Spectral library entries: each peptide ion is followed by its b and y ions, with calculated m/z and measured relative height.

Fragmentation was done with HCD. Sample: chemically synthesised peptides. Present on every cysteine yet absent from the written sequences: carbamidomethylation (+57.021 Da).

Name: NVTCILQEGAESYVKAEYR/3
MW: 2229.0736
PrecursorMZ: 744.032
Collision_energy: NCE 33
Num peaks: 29
175.119 18 y1
214.119 100 b2
315.166 32 b3
333.682 2 y5++
338.182 78 y2
383.216 5 y6++
464.748 2 y7++
467.225 20 y3
475.197 9 b4
508.264 14 y8++
538.262 57 y4
572.785 8 y9++
588.281 8 b5
608.304 6 y10++
636.815 41 y11++
666.357 64 y5
701.336 46 y12++
821.907 90 y14++
878.449 32 y15++
928.489 28 y7
958.466 22 b8
1008.988 42 y17++
1015.521 54 y8
1144.563 36 y9
1215.600 19 y10
1272.622 70 y11
1401.664 52 y12
1529.723 20 y13
1642.807 11 y14

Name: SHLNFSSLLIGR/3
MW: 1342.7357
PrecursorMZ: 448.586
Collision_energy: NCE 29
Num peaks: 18
173.116 1 y3++
175.119 10 y1
225.098 13 b2
229.658 5 y4++
232.140 29 y2
300.150 1 b5++
338.182 11 b3
343.666 2 b6++
345.224 91 y3
452.225 22 b4
458.309 100 y4
571.393 23 y5
599.294 26 b5
658.425 33 y6
686.326 5 b6
773.358 14 b7
886.442 9 b8
999.526 2 b9

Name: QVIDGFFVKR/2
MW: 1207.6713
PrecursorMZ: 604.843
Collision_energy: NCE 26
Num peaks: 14
175.119 22 y1
228.134 31 b2
303.214 4 y2
341.218 8 b3
377.224 18 y6++
402.282 5 y3
434.737 10 y7++
491.279 26 y8++
540.814 13 y9++
549.351 10 y4
696.419 7 y5
753.441 38 y6
868.468 56 y7
981.552 100 y8

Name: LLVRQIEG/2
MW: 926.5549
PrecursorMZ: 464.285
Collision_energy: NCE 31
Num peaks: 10
205.082 3 y2
227.175 22 b2
305.705 7 b5++
482.345 6 b4
602.326 15 y5
610.404 37 b5
701.394 100 y6
723.488 27 b6
814.478 31 y7
852.530 2 b7

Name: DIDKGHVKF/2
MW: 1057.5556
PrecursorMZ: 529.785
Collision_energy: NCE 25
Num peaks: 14
166.086 3 y1
229.118 6 b2
294.181 23 y2
344.145 5 b3
358.216 4 y6++
393.250 5 y3
415.730 8 y7++
447.246 100 b8++
472.272 12 y8++
587.330 9 y5
666.321 9 b6
715.425 6 y6
765.389 46 b7
830.452 21 y7

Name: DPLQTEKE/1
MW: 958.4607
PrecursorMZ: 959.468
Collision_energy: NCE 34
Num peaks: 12
213.087 42 b2
276.155 49 y2
326.171 46 b3
405.198 12 y3
454.230 62 b4
506.246 40 y4
555.277 39 b5
634.304 28 y5
684.320 17 b6
747.388 9 y6
812.415 10 b7
844.441 100 y7

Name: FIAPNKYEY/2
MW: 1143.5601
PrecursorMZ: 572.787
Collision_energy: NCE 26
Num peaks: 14
182.081 22 y1
261.160 63 b2
311.124 2 y2
332.197 21 b3
407.193 20 y6++
442.711 21 y7++
482.250 2 b8++
602.282 4 y4
716.325 6 y5
813.378 69 y6
834.451 5 b7
884.415 100 y7
963.493 16 b8
997.499 4 y8

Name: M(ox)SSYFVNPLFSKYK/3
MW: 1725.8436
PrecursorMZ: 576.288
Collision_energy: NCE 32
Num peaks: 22
147.113 16 y1
235.075 27 b2
310.176 19 y2
322.107 8 b3
438.271 9 y3
441.758 45 y7++
485.170 12 b4
498.779 11 y8++
525.303 26 y4
548.313 4 y9++
621.848 6 y10++
632.238 24 b5
672.372 100 y5
709.345 3 b12++
731.307 10 b6
746.895 6 y12++
785.456 24 y6
845.350 17 b7
882.508 84 y7
996.551 25 y8
1095.620 10 y9
1242.688 3 y10

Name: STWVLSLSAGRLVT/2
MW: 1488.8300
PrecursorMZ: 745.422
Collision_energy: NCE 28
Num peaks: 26
120.066 5 y1
189.087 8 b2
219.134 14 y2
332.218 3 y3
375.166 65 b3
474.235 73 b4
488.319 8 y4
545.341 40 y5
579.817 84 b11++
587.319 26 b5
616.378 39 y6
636.359 14 b12++
651.382 4 y12++
674.351 11 b6
685.893 5 b13++
703.410 95 y7
787.435 4 b7
816.494 38 y8
874.467 3 b8
903.526 100 y9
1016.610 77 y10
1115.678 22 y11
1158.627 22 b11
1271.711 40 b12
1301.758 3 y12
1370.779 3 b13

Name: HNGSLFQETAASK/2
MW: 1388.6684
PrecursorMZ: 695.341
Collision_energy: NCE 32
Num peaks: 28
147.113 26 y1
234.145 58 y2
252.109 100 b2
305.182 31 y3
309.131 6 b3
328.661 2 b6++
376.219 25 y4
392.690 7 b7++
396.163 10 b4
457.212 10 b8++
477.267 27 y5
507.736 7 b9++
509.247 16 b5
543.254 2 b10++
606.309 18 y6
656.315 25 b6
734.368 21 y7
784.374 19 b7
881.436 33 y8
913.416 22 b8
994.520 15 y9
1014.464 11 b9
1081.552 13 y10
1085.501 15 b10
1138.574 70 y11
1156.538 21 b11
1243.570 7 b12
1252.617 57 y12

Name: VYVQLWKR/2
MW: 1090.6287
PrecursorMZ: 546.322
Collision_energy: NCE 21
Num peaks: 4
263.139 100 b2
415.256 100 y6++
730.436 100 y5
829.504 100 y6

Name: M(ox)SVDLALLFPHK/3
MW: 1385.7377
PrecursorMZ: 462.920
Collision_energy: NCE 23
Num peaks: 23
147.113 10 y1
235.075 17 b2
264.650 9 y4++
284.172 19 y2
321.192 22 y5++
334.143 7 b3
377.734 33 y6++
381.224 73 y3
413.253 29 y7++
449.170 12 b4
469.795 28 y8++
527.308 80 y9++
528.293 92 y4
562.254 24 b5
576.842 47 y10++
620.358 42 y11++
633.291 40 b6
641.377 100 y5
746.375 27 b7
754.461 45 y6
825.498 13 y7
859.459 8 b8
1053.609 4 y9

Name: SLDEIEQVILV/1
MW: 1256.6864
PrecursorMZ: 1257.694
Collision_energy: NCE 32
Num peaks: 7
201.123 14 b2
316.150 42 b3
445.193 100 b4
558.277 43 b5
687.320 24 b6
815.378 26 b7
914.447 30 b8